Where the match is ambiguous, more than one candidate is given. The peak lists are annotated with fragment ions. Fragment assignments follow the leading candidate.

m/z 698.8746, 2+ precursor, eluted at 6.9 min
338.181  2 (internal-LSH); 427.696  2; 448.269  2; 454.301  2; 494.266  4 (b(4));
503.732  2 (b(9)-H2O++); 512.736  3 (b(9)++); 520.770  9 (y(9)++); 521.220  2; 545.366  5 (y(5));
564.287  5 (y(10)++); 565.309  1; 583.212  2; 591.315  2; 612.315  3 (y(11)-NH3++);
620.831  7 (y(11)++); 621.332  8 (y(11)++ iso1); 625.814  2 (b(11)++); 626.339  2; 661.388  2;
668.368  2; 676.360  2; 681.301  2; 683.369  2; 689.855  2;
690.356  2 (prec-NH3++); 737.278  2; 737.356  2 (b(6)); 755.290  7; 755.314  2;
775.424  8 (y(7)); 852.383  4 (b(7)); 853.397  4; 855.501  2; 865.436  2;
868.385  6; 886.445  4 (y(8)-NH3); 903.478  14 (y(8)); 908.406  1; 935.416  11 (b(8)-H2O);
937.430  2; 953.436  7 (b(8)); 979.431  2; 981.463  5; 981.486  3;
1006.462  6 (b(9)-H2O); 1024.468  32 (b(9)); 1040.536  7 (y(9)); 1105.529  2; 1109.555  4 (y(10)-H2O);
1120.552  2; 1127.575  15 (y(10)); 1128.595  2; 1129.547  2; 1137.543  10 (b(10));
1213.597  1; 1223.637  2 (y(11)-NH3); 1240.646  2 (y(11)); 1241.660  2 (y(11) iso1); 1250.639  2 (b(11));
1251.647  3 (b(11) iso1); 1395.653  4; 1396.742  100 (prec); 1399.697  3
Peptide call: (cam)-VLSHQDDTALLK - moderate, 75%; alternatively something else - very low, 25%
Observed mass: 1395.735 Da

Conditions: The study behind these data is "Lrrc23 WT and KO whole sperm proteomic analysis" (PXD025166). The material is from Mus musculus. Sample conditions: material: sperm; genotype: wild type; extract: urea lysate, trypsin digest. Cleavage enzyme: trypsin. MS used: timsTOF Pro.